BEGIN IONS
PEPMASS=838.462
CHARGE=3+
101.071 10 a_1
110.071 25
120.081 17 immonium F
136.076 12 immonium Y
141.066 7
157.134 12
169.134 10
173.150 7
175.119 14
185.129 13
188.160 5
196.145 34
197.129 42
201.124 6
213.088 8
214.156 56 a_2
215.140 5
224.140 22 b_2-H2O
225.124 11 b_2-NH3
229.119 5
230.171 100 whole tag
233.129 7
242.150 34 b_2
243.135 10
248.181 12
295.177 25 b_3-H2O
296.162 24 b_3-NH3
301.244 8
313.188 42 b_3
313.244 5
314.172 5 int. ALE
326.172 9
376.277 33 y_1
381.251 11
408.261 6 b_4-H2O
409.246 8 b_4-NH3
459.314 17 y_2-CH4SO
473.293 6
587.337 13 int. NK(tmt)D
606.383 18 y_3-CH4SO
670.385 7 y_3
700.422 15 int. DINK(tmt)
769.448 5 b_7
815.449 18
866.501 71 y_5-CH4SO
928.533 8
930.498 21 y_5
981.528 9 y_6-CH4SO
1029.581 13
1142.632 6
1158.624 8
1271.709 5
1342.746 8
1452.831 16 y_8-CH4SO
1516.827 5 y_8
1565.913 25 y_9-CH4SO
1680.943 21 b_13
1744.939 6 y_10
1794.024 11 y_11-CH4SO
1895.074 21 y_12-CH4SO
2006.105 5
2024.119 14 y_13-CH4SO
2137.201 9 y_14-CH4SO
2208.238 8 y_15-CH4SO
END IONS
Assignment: QLALETIDINK(tmt)DPYFM(ox)K(tmt)
Assignment confidence: secure
Theoretical neutral mass: 2512.3653 Da | Cleavages seen: 8 of 16 | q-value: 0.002 | Source protein: Splicing factor 3A subunit 2 (SF3A2, Q15428) | Protein's organism: Homo sapiens

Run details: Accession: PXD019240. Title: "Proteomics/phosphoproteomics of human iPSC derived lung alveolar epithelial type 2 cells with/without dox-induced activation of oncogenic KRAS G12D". Biological source: Homo sapiens. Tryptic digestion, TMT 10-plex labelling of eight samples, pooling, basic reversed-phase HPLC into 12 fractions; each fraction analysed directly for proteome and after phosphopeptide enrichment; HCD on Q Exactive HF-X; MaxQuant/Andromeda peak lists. Proteins were cut into peptides with trypsin. Acquisition instrument: Q Exactive HF-X. Fragment peaks have been charge-reduced to 1+ wherever their charge could be determined.